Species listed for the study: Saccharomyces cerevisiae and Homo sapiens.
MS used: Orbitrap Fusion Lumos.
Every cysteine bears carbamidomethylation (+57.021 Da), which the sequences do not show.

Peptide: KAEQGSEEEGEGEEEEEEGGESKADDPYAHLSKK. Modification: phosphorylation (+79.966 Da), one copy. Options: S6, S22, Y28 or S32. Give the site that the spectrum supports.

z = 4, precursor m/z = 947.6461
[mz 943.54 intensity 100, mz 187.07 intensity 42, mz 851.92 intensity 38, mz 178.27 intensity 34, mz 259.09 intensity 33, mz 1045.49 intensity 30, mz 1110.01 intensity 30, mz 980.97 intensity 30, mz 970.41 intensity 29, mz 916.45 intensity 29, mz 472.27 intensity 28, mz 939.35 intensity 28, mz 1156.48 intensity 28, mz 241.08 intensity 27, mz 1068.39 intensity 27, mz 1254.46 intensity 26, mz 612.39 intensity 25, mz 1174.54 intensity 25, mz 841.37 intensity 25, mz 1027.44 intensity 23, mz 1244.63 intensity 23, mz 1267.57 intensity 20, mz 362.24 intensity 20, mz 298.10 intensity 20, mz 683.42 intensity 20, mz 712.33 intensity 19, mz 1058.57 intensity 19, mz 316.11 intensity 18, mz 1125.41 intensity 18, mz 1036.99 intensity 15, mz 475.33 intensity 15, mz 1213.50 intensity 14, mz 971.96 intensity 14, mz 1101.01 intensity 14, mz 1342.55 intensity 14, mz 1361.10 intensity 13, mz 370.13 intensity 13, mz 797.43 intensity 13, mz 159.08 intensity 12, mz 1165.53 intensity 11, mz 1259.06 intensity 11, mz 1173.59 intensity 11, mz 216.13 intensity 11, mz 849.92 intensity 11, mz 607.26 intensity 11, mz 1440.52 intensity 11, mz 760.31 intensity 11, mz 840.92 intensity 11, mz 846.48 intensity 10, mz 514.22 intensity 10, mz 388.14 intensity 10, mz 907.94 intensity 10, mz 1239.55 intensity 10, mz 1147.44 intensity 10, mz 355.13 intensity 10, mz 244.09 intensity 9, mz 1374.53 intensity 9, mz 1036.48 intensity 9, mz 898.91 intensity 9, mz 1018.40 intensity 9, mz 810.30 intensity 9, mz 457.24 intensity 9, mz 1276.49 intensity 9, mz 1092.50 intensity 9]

The site of modification is S6; the peptide is KAEQGS(ph)EEEGEGEEEEEEGGESKADDPYAHLSKK. ion(s): y16^2+ at 851.92, y19^2+ at 1045.49 and y20^2+ at 1110.01 | fits: S6 | does not fit: S22. Compatible with y16^2+ at 851.92, y8 at 943.54 and y19^2+ at 1045.49: S6. Not compatible: Y28. Placement on S6 fits y16^2+ at 851.92, y8 at 943.54 and y19^2+ at 1045.49; placement on S32 does not.

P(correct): 0.99
Peak assignments:
mz,ion
943.54,y8
187.07,internal EG
851.92,y16^2+
259.09,internal EE
1045.49,y19^2+
1110.01,y20^2+
980.97,y18^2+
970.41,b9-98
916.45,y17^2+
472.27,y8^2+
939.35,b8
1156.48,b11-98
241.08,internal EE-18
1068.39,b9
1254.46,b11
612.39,y5
1174.54,y21^2+
841.37,b8-98
1027.44,b10-98
1244.63,y11
1267.57,y23^2+
362.24,y3
298.10,internal EEG-18
683.42,y6
712.33,b7-98
1058.57,y9
316.11,internal EEG
1125.41,b10
1036.99,y19-17^2+
475.33,y4
1213.50,b12-98
971.96,y18-18^2+
1101.01,y20-18^2+
1342.55,b13-98
370.13,internal EEE-18
159.08,internal EG-28
1165.53,y21-18^2+
1259.06,y23-17^2+
1173.59,y10
216.13,internal SK
607.26,b12-98^2+
1440.52,b13
846.48,y7
514.22,b10-98^2+
388.14,internal EEE
907.94,y17-17^2+
244.09,internal GEG
1036.48,y19-18^2+
810.30,b7
457.24,b4